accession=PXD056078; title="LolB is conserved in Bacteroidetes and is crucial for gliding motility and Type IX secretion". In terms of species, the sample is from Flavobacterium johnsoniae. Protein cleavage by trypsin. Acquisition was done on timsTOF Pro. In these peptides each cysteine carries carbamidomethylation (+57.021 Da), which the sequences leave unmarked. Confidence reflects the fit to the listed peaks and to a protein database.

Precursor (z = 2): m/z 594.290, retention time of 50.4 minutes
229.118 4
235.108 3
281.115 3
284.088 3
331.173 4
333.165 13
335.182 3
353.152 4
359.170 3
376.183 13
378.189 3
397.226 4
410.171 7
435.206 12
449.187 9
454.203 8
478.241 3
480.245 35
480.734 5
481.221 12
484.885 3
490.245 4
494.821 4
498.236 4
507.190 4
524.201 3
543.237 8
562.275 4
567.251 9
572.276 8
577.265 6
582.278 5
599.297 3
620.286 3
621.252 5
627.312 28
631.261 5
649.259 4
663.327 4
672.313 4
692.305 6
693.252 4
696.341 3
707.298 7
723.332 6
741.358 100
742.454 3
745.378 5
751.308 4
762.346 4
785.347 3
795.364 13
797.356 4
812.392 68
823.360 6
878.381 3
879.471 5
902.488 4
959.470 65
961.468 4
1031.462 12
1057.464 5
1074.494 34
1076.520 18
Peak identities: {"y6": 741.358, "y7": 812.392, "y8": 959.470, "y8 2+": 480.245, "b2": 229.118, "b3": 376.183, "b7": 823.360, "y7-NH3": 795.364}
Top hit: EVFAQM(ox)TAFK
Match probability: 0.80
Observed mass: 1186.565 Da